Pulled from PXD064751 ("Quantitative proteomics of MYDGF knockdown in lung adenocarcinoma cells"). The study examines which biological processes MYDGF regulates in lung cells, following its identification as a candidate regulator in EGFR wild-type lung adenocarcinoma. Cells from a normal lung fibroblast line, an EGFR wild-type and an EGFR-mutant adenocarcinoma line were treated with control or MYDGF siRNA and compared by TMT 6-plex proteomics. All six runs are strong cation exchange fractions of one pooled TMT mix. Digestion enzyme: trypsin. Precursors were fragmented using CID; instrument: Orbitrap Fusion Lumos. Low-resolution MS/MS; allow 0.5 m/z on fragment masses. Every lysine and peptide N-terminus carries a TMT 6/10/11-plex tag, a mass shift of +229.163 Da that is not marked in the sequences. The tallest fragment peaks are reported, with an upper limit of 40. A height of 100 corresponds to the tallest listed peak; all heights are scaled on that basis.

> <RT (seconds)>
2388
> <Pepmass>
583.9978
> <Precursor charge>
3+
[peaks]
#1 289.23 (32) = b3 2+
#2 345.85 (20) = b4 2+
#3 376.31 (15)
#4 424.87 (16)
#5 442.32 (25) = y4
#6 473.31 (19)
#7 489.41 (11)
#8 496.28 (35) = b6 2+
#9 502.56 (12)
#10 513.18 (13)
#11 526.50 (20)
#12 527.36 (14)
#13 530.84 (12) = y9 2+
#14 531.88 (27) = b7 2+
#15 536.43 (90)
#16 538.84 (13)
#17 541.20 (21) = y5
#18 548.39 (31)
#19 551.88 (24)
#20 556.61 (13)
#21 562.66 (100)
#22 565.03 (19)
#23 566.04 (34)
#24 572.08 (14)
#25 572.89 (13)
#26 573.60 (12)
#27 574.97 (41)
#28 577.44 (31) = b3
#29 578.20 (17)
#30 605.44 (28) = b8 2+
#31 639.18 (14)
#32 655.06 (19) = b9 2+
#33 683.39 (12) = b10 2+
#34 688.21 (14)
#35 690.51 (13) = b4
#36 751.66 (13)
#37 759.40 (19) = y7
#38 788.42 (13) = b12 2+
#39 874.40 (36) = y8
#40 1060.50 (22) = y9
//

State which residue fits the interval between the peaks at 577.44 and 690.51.
A gap of 113.07 fits leucine or isoleucine (L/I), residue mass 113.08.

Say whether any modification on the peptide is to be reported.
Yes (oxidation on M8).

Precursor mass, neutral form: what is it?
First m/z − 1.00728, then × 3: 1748.972 Da.

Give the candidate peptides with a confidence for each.
LPHLWDAM[Oxidation]VGPLR
Confidence: high

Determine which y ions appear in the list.
y4, y5, y7, y8 and y9.

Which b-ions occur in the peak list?
b3, b4, b6, b7, b8, b9, b10 and b12.

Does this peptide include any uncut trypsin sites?
No.

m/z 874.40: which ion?
The ion observed at m/z 874.40 is y8. It represents the last 8 residues (DAMVGPLR), charge 1+.